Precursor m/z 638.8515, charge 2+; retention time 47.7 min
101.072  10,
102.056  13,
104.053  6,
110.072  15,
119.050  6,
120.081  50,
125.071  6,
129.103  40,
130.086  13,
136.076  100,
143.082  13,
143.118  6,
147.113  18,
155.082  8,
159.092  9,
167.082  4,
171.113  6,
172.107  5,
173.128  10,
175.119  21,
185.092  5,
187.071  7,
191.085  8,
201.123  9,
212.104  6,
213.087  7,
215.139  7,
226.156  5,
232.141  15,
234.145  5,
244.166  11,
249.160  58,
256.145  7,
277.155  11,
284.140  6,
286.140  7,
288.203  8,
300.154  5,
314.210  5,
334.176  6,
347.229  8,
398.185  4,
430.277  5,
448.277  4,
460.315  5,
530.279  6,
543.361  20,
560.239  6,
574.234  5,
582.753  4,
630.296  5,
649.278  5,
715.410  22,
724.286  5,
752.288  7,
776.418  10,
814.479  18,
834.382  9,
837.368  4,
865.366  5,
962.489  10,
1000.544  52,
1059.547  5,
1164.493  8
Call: YIGEVGDIVVGR, probability 0.99
Elemental formula: C57H93N15O18; Monoisotopic mass: 1275.6823 Da; Error: +4.8 ppm; From protein: Exosome complex component RRP4 (EXOSC2, Q13868); Residues: 76-87; Species: Homo sapiens; Residues the ladder does not order: Y1-I2, G6-D7
Fragment assignments: imm. E at 102.056; imm. Y at 136.076; IG-CO internal at 143.118; IG internal at 171.113; y1 at 175.119; GE internal at 187.071; y2 at 232.141; a2 at 249.160; b2 at 277.155; GEV internal at 286.140; IGE internal at 300.154; b3 at 334.176; y4 at 430.277; y5 at 543.361; y7 at 715.410; y8 at 814.479; y10 at 1000.544

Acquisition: The sample was sourced from Homo sapiens. Digestion was done with trypsin. Peptides were fragmented with HCD and the spectra were recorded on Q Exactive.